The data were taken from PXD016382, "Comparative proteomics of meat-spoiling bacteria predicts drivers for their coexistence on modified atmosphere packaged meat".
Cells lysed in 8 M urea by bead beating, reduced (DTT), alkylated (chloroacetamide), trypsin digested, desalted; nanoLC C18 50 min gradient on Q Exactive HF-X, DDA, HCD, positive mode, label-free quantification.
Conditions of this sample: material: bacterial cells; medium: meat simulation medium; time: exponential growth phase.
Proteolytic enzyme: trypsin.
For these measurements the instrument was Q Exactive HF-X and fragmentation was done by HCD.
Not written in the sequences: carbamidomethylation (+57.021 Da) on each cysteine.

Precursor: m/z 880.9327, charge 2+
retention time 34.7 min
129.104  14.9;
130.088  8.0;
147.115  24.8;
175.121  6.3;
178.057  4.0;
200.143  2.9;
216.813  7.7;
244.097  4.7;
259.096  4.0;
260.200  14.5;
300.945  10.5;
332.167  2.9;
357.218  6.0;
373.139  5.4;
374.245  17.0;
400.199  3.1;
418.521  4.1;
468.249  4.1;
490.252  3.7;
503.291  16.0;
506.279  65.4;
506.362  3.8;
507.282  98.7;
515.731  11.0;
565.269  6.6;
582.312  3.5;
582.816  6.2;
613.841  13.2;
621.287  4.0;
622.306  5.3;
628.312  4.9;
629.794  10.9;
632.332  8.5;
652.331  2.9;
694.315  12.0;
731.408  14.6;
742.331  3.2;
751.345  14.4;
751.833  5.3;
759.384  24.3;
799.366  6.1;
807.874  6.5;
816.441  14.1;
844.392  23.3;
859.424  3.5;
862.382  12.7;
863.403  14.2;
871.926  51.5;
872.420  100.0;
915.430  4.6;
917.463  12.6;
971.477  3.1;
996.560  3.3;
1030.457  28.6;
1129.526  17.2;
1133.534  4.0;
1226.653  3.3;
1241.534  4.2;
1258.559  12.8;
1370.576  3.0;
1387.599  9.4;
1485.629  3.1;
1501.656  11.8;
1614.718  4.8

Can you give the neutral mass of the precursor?
The m/z less the proton mass (1.00728), all multiplied by 2, is 1759.851 Da.

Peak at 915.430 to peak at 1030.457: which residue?
The gap equals 115.027 and corresponds to aspartate (D), which has a residue mass of 115.027.

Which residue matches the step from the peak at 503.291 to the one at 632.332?
The gap comes to 129.041. The residue that fits is glutamate (E), residue mass 129.043.

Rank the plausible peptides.
QDREVTDADVEENIK
Match probability: 99%
Close rivals: none

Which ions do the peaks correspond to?
872.420: precursor-NH3²⁺ | 871.926: precursor-H2O²⁺ | 1030.457: b9 | 147.115: y1 | 759.384: y13²⁺ | 844.392: b7 | 1129.526: b10 | 374.245: y3 | 503.291: y4 | 129.104: y1-H2O | 731.408: y6 | 260.200: y2 | 751.345: b13²⁺ | 1258.559: b11 | 917.463: y8 | 694.315: b12²⁺ | 1501.656: b13 | 515.731: b9²⁺ | 629.794: b11²⁺ | 1387.599: b12 | 632.332: y5 | 130.088: y1-NH3 | 565.269: b10²⁺ | 807.874: b14²⁺ | 799.366: b14-NH3²⁺ | 357.218: y3-NH3 | 373.139: internal-EEN | 628.312: b5 | 1614.718: b14 | 244.097: b2 | 915.430: b8 | 1241.534: b11-NH3 | 259.096: internal-EE | 1133.534: y10 | 742.331: b13-H2O²⁺ | 400.199: b3 | 1370.576: b12-NH3

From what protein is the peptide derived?
Trigger factor (tig, A0A4R9CHU2, Carnobacterium divergens), residues 129 to 143.

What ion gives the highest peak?
m/z 872.420 is identified as precursor-NH3²⁺, representing the whole peptide after loss of ammonia.

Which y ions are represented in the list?
y1, y2, y3, y4, y5, y6, y8, y10 and y13.